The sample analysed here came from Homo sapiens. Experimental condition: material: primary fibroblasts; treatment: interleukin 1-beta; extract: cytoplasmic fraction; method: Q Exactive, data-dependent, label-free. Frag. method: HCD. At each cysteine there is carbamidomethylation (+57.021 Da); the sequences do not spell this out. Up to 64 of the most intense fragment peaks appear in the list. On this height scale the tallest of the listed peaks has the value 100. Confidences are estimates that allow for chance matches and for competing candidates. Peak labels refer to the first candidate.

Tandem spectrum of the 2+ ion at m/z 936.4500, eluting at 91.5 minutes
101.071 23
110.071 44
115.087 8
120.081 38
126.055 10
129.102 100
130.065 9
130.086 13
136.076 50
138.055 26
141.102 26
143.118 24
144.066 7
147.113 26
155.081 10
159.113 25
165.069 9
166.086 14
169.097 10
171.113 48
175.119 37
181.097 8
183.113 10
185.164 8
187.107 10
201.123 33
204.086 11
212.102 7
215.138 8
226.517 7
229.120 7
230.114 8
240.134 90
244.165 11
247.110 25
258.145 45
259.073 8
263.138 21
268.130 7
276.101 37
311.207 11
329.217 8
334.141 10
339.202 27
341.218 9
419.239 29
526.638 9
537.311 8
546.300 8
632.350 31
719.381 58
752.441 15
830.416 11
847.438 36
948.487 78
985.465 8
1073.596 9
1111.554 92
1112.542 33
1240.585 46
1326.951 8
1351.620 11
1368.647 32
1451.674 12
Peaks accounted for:
- 166.086: y(1) +F
- 263.138: y(2) +P
- 419.239: y(3) +R
- 632.350: y(6) +GGV
- 719.381: y(7) +S
- 847.438: y(8) +Q
- 948.487: y(9) +T
- 1111.554: y(10) +Y
- 1240.585: y(11) +E
- 1368.647: y(12) +Q
- 171.113: b(2) +VA
- 258.145: b(3) +S
- 830.416: y(8)-NH3
- 1351.620: y(12)-NH3
- 240.134: b(3)-H2O
- 339.202: b(4)-H2O
- 143.118: a(2)
- 159.113: int SV-CO
- 169.097: int SV-H2O
- 187.107: int SV
- 212.102: int TQ-H2O
- 230.114: int TQ
- 247.110: int VM[Oxidation]
- 276.101: int M[Oxidation]Q
- 334.141: int SVM[Oxidation]
- 101.071: immonium Q
- 120.081: immonium F
- 136.076: immonium Y
Suggested sequence: VASVM[Oxidation]QEYTQSGGVRPF (confidence 0.99)
Calculated mass: 1870.8883 Da | Species: Homo sapiens